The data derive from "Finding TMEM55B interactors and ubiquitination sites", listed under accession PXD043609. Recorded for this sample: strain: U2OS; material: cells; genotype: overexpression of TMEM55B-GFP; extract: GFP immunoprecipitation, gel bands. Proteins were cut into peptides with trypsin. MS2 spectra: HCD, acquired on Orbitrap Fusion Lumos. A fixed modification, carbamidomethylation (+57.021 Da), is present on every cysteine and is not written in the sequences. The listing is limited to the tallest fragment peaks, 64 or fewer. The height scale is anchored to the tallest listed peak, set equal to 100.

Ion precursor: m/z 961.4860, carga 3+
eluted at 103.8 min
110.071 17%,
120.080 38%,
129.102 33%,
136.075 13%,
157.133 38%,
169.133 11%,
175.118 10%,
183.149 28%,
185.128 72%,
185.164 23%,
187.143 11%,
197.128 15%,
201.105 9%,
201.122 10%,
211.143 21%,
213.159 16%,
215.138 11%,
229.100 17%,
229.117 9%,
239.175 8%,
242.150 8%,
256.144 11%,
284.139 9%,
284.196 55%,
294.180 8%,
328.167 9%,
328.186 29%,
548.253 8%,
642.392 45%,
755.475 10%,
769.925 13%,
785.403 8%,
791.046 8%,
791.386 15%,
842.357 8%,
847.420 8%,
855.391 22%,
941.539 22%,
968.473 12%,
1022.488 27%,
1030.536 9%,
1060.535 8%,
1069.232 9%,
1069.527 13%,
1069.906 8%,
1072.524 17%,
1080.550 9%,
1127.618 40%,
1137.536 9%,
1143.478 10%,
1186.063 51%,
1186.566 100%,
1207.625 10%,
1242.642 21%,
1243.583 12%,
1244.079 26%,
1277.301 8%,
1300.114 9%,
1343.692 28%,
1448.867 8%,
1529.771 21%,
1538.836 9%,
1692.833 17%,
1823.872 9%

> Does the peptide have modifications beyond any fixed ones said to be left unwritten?
No modifications to list.

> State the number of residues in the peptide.
It has 24 residues.

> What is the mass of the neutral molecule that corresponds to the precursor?
Multiplying (m/z − 1.00728) by 3 gives a neutral mass of 2881.436 Da.

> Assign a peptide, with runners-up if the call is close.
AIVLDPMVGYMYWTDWGEIPKIER
Confidence: 90%

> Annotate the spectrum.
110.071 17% none,
120.080 38% none,
129.102 33% none,
136.075 13% imm. Y,
157.133 38% a2,
169.133 11% none,
175.118 10% y1,
183.149 28% int(IP-CO),
185.128 72% b2,
185.164 23% int(IV-CO),
187.143 11% none,
197.128 15% none,
201.105 9% int(PM-CO),
201.122 10% int(LD-CO),
211.143 21% int(IP),
213.159 16% int(IV),
215.138 11% none,
229.100 17% int(PM),
229.117 9% int(LD),
239.175 8% none,
242.150 8% none,
256.144 11% none,
284.139 9% none,
284.196 55% b3,
294.180 8% none,
328.167 9% int(PMV),
328.186 29% int(VLD),
548.253 8% int(PMVGY),
642.392 45% y5,
755.475 10% y6,
769.925 13% none,
785.403 8% none,
791.046 8% none,
791.386 15% none,
842.357 8% none,
847.420 8% none,
855.391 22% none,
941.539 22% y8,
968.473 12% none,
1022.488 27% y16^2,
1030.536 9% none,
1060.535 8% none,
1069.232 9% none,
1069.527 13% none,
1069.906 8% none,
1072.524 17% none,
1080.550 9% none,
1127.618 40% y9,
1137.536 9% y18^2,
1143.478 10% none,
1186.063 51% y19^2,
1186.566 100% y19^2 13C,
1207.625 10% none,
1242.642 21% y10,
1243.583 12% y20^2,
1244.079 26% y20^2 13C,
1277.301 8% none,
1300.114 9% y21^2,
1343.692 28% y11,
1448.867 8% none,
1529.771 21% y12,
1538.836 9% none,
1692.833 17% y13,
1823.872 9% y14

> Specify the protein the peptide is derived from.
Low-density lipoprotein receptor-related protein 6 (LRP6, O75581), residues 450 to 473.